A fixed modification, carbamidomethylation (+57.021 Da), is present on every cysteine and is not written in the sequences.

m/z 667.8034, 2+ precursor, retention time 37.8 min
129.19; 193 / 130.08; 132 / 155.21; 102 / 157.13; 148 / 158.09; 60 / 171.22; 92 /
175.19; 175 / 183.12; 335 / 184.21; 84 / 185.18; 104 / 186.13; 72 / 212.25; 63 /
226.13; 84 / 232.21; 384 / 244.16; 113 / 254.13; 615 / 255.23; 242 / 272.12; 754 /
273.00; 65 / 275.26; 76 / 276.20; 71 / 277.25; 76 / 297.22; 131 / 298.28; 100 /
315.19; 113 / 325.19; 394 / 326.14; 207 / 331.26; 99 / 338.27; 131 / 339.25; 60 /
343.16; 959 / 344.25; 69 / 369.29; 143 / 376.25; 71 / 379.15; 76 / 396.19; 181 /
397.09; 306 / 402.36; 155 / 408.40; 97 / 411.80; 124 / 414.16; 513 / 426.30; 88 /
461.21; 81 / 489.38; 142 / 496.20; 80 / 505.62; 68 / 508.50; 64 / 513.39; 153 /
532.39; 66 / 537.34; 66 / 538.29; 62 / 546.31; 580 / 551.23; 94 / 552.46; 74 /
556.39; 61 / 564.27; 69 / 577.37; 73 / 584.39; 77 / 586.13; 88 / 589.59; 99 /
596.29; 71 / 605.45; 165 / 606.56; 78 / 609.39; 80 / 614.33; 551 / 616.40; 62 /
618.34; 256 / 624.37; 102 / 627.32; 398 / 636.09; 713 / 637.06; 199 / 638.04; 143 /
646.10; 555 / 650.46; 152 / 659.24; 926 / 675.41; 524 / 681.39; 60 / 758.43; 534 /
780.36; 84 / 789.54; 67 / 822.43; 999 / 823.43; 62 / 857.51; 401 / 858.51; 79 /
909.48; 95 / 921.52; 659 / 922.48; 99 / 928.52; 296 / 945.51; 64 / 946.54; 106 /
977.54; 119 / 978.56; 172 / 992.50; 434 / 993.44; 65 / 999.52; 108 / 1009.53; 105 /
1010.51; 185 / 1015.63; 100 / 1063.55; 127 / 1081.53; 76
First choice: [Acetyl]-DNAAVM[Oxidation]EGSAVGR (confidence 40%)
What each peak is:
  157.13 y1-18
  175.19 y1
  232.21 y2
  244.16 a2
  254.13 b2-18
  272.12 b2
  315.19 a3
  325.19 b3-18
  331.26 y3
  338.27 y7^2+
  343.16 b3
  396.19 b4-18
  397.09 b4-17
  402.36 y4
  411.80 y8^2+
  414.16 b4
  489.38 y5
  496.20 b5-17
  513.39 b5
  532.39 y11^2+
  546.31 y6
  589.59 y12^2+
  675.41 y7
  822.43 y8
  823.43 y8 13C
  921.52 y9
  922.48 y9 13C
  992.50 y10
  993.44 y10 13C
  1063.55 y11

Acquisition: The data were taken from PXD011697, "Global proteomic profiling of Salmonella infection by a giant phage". Conditions of this sample: organism: Salmonella enterica serovar Typhimurium; material: cells; medium: M9CA medium with glucose. The proteins had been digested by trypsin. Instrument: Orbitrap Fusion Lumos. Low-resolution MS/MS; allow 0.5 m/z on fragment masses.